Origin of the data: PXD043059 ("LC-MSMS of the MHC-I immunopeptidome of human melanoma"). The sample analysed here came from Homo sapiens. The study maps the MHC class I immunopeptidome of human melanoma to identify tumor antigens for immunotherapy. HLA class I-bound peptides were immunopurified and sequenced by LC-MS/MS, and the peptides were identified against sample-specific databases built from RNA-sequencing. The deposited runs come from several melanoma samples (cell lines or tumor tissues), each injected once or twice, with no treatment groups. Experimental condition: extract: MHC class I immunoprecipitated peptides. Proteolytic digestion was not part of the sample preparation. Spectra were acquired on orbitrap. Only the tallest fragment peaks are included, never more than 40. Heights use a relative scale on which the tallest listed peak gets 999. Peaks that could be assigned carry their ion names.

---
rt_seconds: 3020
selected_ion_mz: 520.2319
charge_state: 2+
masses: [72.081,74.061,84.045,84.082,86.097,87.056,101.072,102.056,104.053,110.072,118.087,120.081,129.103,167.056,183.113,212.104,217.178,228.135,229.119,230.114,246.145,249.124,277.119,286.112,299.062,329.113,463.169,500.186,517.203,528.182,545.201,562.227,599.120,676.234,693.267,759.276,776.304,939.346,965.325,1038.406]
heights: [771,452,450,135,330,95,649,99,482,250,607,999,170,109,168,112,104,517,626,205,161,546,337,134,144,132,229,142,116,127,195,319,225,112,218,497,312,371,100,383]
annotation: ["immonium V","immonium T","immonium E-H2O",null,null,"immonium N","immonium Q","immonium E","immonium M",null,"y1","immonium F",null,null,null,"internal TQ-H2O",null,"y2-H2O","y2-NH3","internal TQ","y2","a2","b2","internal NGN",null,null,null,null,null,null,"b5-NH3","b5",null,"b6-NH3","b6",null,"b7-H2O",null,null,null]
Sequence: FENGNMTQV
Reliability: confident, 99%
Modified residues: none; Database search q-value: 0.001; Protein: Calponin-3 (CNN3, Q15417); Position in protein: 110-118; Protein's organism: Homo sapiens; Precursor neutral mass: 1038.449 Da